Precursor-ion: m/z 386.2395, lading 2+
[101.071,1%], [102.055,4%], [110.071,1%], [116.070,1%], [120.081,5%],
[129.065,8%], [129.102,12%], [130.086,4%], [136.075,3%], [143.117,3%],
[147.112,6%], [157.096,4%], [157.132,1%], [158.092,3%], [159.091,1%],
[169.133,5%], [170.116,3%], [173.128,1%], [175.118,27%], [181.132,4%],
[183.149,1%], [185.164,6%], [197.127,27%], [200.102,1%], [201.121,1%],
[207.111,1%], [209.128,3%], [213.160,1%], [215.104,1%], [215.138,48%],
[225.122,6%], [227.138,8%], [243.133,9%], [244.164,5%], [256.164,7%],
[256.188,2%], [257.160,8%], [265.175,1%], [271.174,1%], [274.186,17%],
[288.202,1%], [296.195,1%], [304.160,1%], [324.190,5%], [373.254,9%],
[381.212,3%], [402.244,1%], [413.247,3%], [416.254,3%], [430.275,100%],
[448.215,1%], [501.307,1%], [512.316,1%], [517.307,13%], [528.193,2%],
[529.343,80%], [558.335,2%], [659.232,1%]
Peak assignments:
* 175.12 = y1 +R
* 274.19 = y2 +V
* 373.25 = y3 +V
* 430.28 = y4 +G
* 529.34 = y5 +V
* 265.18 = y5^2
* 243.13 = b2 +EI
* 158.09 = y1-NH3
* 257.16 = y2-NH3
* 413.25 = y4-NH3
* 512.32 = y5-NH3
* 225.12 = b2-H2O
* 324.19 = b3-H2O
* 381.21 = b4-H2O
* 102.06 = a1
* 215.14 = a2
* 129.10 = int(VG-CO)
* 157.10 = int(VG)
* 185.16 = int(IV-CO)
* 213.16 = int(IV)
* 256.16 = int(VGV)
Sequences that fit:
#1 EIVGVVR - 99%
Calculated mass: 770.4650 Da; Precursor mass error: -0.8 ppm; Residues the ladder does not order: E1-I2

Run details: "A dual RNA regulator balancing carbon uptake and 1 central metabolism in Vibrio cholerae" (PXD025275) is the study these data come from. Species: Vibrio cholerae O1 biovar El Tor str. N16961. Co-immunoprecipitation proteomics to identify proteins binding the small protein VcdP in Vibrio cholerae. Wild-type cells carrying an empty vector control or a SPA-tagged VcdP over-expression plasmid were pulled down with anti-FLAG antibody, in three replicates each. Recorded for this sample: material: cell lysate immunoprecipitate; genotype: wild type with SPA-tagged vcdP over-expression plasmid; treatment: anti-FLAG pull-down; medium: LB; time: mid-log phase. Proteins were proteolysed with trypsin. Spectra were recorded on Q Exactive Plus using HCD fragmentation.